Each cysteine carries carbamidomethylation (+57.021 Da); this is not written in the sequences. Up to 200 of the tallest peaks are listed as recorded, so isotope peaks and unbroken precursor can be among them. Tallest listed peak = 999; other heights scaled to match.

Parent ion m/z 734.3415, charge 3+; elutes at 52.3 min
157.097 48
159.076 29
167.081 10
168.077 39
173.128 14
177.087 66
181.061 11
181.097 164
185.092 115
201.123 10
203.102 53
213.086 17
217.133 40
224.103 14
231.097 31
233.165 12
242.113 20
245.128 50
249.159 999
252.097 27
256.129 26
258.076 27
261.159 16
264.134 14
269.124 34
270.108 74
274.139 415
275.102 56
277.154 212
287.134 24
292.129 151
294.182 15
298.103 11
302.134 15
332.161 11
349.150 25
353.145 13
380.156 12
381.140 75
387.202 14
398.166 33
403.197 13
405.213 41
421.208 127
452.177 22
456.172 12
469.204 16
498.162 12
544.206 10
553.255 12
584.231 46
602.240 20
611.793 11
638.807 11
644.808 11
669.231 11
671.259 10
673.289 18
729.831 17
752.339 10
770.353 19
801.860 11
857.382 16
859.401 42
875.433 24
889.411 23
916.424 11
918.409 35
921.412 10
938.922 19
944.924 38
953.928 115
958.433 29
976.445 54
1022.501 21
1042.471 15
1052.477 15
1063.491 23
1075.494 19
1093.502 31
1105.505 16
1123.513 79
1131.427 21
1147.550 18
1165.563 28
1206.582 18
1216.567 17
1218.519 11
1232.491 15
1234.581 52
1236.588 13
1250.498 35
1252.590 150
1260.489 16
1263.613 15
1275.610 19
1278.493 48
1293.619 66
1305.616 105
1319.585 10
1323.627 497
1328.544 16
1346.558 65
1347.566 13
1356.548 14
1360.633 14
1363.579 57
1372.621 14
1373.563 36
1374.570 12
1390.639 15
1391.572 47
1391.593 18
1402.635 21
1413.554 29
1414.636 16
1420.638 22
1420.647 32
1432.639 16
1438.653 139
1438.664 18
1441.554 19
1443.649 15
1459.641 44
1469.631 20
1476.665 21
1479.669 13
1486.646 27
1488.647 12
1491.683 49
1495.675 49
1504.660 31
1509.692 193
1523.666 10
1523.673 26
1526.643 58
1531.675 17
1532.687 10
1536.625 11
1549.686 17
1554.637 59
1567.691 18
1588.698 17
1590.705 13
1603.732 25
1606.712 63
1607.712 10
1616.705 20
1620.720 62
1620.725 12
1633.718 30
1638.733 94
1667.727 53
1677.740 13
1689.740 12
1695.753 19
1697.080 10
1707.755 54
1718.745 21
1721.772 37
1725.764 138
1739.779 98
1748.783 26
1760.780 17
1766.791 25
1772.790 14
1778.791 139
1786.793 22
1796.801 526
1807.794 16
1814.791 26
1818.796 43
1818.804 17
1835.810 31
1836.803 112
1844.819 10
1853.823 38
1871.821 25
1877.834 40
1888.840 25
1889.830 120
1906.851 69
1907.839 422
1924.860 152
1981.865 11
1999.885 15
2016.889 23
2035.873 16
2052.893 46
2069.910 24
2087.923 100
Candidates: not identified
Neutral mass: 2200.003 Da

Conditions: The enzyme used for digestion was trypsin. What were the spectra measured on? Q Exactive.